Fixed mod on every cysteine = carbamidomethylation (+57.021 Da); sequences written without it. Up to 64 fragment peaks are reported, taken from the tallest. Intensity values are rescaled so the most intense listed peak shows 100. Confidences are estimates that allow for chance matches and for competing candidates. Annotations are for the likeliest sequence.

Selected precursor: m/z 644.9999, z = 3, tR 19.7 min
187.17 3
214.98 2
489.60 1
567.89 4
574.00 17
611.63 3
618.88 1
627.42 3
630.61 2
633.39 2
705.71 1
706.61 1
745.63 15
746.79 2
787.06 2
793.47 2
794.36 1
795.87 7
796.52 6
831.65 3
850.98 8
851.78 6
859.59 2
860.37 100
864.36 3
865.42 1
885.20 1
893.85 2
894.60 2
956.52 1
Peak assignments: y6 (793.47), y7 (864.36), y13^2+ (745.63), y14^2+ (795.87), y15^2+ (831.65), y16^2+ (860.37), y16^3+ (574.00), y17^3+ (611.63), b10 (956.52), b17^2+ (893.85), y14-18^2+ (787.06), y16-18^2+ (850.98), a2 (187.17), y6 isotope (794.36), y7 isotope (865.42)
Proposed peptide: TLGATPSKAEIASHQMYK
Confidence: 99%
Modified residues: none
Molecular formula: C84H137N23O27S
Mass error: +0.2 ppm
Cleavages seen: 9 of 17
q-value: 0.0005
Protein: Type II secretion system protein (FXB42_03750, A0A5D0WTF1)
Taxon: Acetobacterium wieringae

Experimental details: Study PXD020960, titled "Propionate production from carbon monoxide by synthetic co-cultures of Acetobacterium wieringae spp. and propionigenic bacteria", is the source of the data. Species listed for the study: Acetobacterium wieringae and Anaerotignum neopropionicum DSM 3847. Sample details: strain: Acetobacterium wieringae strain JM + Anaerotignum neopropionicum DSM 3847; material: cell pellet; treatment: carbon monoxide with 20 mM acetate; medium: basal medium with 1 mM formate, 0.1 g/L yeast extract, 20 mM acetate, CO/N2/CO2 (50:30:20) headspace; time: day 15; extract: SDS lysate, in-gel trypsin digest; fraction: gel slice 3. Enzymatic digestion was performed using trypsin. Fragmentation by CID; spectra measured on LTQ Orbitrap. Low-resolution MS/MS; allow 0.5 m/z on fragment masses.